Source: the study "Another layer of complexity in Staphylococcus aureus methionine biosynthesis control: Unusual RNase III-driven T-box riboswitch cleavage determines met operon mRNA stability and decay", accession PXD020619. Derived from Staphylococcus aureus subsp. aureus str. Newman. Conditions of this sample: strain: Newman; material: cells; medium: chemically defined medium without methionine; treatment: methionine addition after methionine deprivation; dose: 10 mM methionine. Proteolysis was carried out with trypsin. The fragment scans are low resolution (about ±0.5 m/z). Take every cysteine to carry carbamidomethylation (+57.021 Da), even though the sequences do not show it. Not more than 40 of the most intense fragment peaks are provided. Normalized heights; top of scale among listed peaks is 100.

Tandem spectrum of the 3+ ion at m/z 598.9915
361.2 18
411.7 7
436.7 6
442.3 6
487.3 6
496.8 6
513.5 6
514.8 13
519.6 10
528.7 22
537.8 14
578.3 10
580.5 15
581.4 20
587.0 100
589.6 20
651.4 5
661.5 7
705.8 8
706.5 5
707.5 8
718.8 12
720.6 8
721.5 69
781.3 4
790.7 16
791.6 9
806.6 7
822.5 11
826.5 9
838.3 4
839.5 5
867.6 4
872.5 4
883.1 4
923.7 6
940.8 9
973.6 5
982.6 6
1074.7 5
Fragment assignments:
| m/z | ion |
|---|---|
| 721.5 | y6 |
| 361.2 | y6^2+ |
| 822.5 | y7 +T |
| 923.7 | y8 +T |
| 790.7 | y13^2+ |
| 872.5 | b7 |
| 436.7 | b7^2+ |
| 973.6 | b8 +T |
| 1074.7 | b9 +T |
| 537.8 | b9^2+ |
Peptide call: TNK[Label:13C(6)15N(2)]YIDETTPWVLAK[Label:13C(6)15N(2)], more likely than not
Observed mass: 1793.953 Da